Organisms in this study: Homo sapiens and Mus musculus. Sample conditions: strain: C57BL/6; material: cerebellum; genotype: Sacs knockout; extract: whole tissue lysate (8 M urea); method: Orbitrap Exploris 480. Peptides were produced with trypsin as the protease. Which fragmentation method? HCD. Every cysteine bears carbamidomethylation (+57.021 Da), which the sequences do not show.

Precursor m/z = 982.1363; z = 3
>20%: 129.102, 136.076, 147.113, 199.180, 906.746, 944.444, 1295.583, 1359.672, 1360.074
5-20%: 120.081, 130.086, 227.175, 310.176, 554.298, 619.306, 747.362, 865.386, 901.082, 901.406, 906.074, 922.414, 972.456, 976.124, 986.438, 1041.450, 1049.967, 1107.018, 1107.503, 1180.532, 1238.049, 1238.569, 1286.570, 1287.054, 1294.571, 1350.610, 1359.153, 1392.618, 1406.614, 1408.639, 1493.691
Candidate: none found
Observed mass: 2943.387 Da